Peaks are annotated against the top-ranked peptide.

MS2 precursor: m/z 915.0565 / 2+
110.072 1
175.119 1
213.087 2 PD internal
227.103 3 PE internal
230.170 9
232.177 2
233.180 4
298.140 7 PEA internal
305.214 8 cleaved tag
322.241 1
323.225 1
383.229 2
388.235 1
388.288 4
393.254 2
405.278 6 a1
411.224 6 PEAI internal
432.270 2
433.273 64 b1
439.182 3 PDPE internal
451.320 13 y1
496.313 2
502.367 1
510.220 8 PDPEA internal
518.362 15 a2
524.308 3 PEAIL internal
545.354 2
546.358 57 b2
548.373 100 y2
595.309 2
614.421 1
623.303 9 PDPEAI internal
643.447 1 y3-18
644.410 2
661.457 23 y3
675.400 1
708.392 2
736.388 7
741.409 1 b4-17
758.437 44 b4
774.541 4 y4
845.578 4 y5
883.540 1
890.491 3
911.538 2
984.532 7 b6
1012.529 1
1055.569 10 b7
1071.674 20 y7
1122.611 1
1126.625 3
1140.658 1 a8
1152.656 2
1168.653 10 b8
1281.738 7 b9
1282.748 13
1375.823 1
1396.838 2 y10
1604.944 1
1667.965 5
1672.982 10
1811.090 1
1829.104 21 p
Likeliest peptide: [TMTpro]-QIPDPEAILPK[TMTpro]
Confidence in the match: 0.99
Alternatives: none in contention
PTMs: a TMTpro tag on the N-terminus and a TMTpro tag on K11 | Elemental formula: C72[13C]14H143N15[15N]4O23 | Monoisotopic mass: 1828.0955 Da | Explained intensity: 83% | Bonds covered: 8 of 10 | Protein's organism: Python bivittatus | Observed mass: 1828.098 Da | Stretches of unproven order: P3-D4, P5-E6

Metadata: The specimen is from Python bivittatus. The sample: material: heart ventricle tissue; mixed: pooled feeding timepoints (TMT multiplex). Proteins were subjected to digestion with trypsin. Instrument for these spectra: Q Exactive HF-X. The software merged each recognised isotope cluster into one peak at charge 1.